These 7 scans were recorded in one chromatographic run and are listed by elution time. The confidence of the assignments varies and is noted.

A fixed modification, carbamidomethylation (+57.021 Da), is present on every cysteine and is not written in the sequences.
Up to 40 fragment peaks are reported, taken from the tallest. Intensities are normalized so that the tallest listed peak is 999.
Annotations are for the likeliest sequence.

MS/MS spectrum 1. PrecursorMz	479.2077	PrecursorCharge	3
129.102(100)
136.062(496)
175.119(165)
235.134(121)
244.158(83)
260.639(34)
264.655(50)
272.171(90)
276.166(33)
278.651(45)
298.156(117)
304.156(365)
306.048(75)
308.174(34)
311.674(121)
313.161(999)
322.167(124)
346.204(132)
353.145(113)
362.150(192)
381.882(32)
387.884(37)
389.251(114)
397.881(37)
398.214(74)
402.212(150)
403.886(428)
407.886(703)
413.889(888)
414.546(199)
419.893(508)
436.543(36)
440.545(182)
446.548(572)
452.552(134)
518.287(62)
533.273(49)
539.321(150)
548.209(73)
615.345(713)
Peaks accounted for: y_1 at 175.12 | y_2 at 276.17 | y_3 at 389.25 | y_4 at 518.29 | y_5 at 615.35 | y_5++ at 308.17 | b_3-H3PO4 at 313.16 | b_4-H3PO4++ at 235.13 | b_5-H3PO4++ at 278.65 | b_6-H3PO4++ at 362.15 | prec-H3PO4+++ at 446.55
Interpretation: RSS[Phospho]RSS[Phospho]PELTR (40%); or RS[Phospho]SRSS[Phospho]PELTR (35%); or RSSRS[Phospho]S[Phospho]PELTR (15%)
Localization is not certain.
Measured neutral mass: 1434.601 Da

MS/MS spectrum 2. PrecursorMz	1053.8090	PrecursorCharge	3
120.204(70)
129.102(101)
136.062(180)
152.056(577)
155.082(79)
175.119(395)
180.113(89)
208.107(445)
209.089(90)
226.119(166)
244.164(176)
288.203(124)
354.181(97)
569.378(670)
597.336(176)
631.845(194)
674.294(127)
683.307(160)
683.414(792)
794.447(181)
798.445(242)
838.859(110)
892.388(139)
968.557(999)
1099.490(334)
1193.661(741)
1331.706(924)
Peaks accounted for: y_1 at 175.12 | y_2 at 288.20 | y_5 at 569.38 | y_6 at 683.41 | y_7 at 798.45 | y_9 at 968.56 | y_11 at 1193.66 | y_11++ at 597.34 | b_2 at 226.12 | y_12-H3PO4++ at 631.85 | b_2-H2O at 208.11 | b_2-NH3 at 209.09 | internal-PG at 155.08
Interpretation: QPPGTQQSHSS[Phospho]PGEITSS[Phospho]PQGLDNPALLR (40%); or QPPGTQQSHS[Phospho]SPGEITSS[Phospho]PQGLDNPALLR (10%); or QPPGTQQS[Phospho]HSSPGEITSS[Phospho]PQGLDNPALLR (10%); or QPPGTQQSHSSPGEITS[Phospho]S[Phospho]PQGLDNPALLR (5%)
Localization is not certain.
Measured neutral mass: 3158.405 Da

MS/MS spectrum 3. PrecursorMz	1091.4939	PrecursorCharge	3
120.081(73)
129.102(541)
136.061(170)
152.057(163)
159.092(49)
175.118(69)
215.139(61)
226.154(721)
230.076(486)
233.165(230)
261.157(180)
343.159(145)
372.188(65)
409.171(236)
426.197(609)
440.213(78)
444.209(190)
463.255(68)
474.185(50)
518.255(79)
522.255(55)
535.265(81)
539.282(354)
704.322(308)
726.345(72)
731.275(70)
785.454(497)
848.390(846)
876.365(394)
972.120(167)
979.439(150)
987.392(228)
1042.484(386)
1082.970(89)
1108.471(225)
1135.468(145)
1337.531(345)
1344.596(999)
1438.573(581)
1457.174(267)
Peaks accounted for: y_1 at 175.12 | y_4 at 535.27 | y_7 at 848.39 | y_8 at 979.44 | y_9 at 1108.47 | b_2 at 261.16 | b_8++ at 463.26 | b_25-H3PO4++ at 1457.17 | a_2 at 233.17 | internal-NLD at 343.16 | internal-PNLD at 440.21 | imm F at 120.08
Interpretation: IFPKPNLDITEEIKEDS[Phospho]DEMPSECISR (85%); or IFPKPNLDIT[Phospho]EEIKEDSDEMPSECISR (5%)
Localization is not certain.
Calculated monoisotopic mass: 3271.4666 Da; Explained intensity: 23%; Measured neutral mass: 3271.460 Da

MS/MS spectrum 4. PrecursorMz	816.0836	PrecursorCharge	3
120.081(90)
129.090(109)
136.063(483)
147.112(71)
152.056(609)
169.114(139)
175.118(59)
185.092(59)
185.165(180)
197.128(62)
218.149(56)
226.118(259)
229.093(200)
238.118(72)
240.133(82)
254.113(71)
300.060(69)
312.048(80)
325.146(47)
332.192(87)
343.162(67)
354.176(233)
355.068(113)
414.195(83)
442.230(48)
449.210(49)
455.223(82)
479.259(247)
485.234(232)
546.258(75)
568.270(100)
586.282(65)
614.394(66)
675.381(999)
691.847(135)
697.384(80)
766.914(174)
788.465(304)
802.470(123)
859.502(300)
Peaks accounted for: y_1 at 147.11 | y_2 at 218.15 | y_3 at 332.19 | y_4 at 479.26 | y_4++ at 240.13 | y_6 at 675.38 | y_7 at 788.47 | y_8 at 859.50 | b_8 at 697.38 | a_2 at 185.17 | internal-PSSA at 343.16 | internal-PQQ at 354.18 | internal-PSSAA at 414.20 | internal-TPQQ at 455.22 | internal-PSSAAA at 485.23 | imm F at 120.08
Interpretation: VLPSSAAATPQQTS[Phospho]PAALPVFNAK (65%); or VLPSSAAATPQQT[Phospho]SPAALPVFNAK (15%); or VLPSSAAAT[Phospho]PQQTSPAALPVFNAK (5%)
Localization is not certain.
Measured neutral mass: 2445.229 Da

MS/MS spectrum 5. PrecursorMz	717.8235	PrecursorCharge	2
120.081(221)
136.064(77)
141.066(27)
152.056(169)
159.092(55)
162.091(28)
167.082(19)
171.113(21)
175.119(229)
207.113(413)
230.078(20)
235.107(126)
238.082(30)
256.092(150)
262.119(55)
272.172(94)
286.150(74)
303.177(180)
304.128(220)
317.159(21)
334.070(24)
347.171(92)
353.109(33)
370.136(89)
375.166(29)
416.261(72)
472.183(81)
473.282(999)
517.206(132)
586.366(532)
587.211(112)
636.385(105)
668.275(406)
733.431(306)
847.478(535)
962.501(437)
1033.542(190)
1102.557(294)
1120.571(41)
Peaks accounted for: y_1 at 175.12 | y_2 at 303.18 | y_3 at 416.26 | y_4 at 473.28 | y_5 at 586.37 | y_6 at 733.43 | y_7 at 847.48 | y_8 at 962.50 | y_9 at 1033.54 | b_2 at 235.11 | y_2-NH3 at 286.15 | y_10-H3PO4 at 1102.56 | b_3-H3PO4 at 304.13 | b_4-H3PO4 at 375.17 | a_2 at 207.11 | internal-IG at 171.11 | internal-DN at 230.08 | internal-NF at 262.12 | imm F at 120.08
Interpretation: SFS[Phospho]ADNFIGIQR (90%); or S[Phospho]FSADNFIGIQR (10%)
Localization is not certain.
Calculated monoisotopic mass: 1433.6340 Da; Explained intensity: 74%; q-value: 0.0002; Measured neutral mass: 1433.632 Da

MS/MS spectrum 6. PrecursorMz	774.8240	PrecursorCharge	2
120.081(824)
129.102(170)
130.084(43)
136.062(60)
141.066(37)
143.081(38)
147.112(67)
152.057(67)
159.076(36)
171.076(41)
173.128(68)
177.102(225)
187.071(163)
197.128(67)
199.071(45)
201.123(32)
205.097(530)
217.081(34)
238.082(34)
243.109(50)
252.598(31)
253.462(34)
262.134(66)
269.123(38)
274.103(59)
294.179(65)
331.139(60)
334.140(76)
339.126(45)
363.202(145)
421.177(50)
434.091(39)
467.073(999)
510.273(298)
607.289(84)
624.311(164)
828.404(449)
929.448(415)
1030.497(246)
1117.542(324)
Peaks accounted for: y_1 at 147.11 | y_2 at 294.18 | b_2 at 205.10 | b_3 at 334.14 | b_4 at 421.18 | y_1-H2O at 129.10 | y_1-NH3 at 130.08 | y_3-H3PO4 at 363.20 | y_4-H3PO4 at 510.27 | y_5-H3PO4 at 624.31 | y_7-H3PO4 at 828.40 | y_8-H3PO4 at 929.45 | y_9-H3PO4 at 1030.50 | y_10-H3PO4 at 1117.54 | a_2 at 177.10 | internal-TG-H2O at 141.07 | internal-TG at 159.08 | internal-GE at 187.07 | internal-ES-H2O at 199.07 | internal-ES at 217.08 | internal-GES at 274.10 | imm F at 120.08
Interpretation: FGESTTGFNFS[Phospho]FK (99%)
Calculated monoisotopic mass: 1547.6334 Da; Explained intensity: 71%; Measured neutral mass: 1547.633 Da

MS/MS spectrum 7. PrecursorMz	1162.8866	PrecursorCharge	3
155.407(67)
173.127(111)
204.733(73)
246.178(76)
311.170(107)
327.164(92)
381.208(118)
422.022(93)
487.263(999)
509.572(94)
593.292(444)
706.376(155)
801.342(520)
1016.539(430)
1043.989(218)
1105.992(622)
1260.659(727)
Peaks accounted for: y_3 at 381.21 | y_5 at 593.29 | y_6 at 706.38 | y_9 at 1016.54 | y_11 at 1260.66 | b_4-H2O at 327.16 | a_2 at 173.13 | internal-PNV at 311.17
Interpretation: SLGSVSPSSSGFSS[Phospho]PHSGSTISIPFPNVLPDFSK (15%); or SLGSVS[Phospho]PSSSGFSSPHSGSTISIPFPNVLPDFSK (15%)
Localization is not certain.
Measured neutral mass: 3485.638 Da

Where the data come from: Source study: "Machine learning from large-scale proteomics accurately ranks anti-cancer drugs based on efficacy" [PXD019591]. The sample analysed here came from Homo sapiens. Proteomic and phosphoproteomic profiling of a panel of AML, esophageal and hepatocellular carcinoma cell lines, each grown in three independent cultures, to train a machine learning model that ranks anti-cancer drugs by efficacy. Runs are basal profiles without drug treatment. Sample details: material: cancer cell line. Proteins were subjected to digestion with trypsin. MS used: Q Exactive Plus.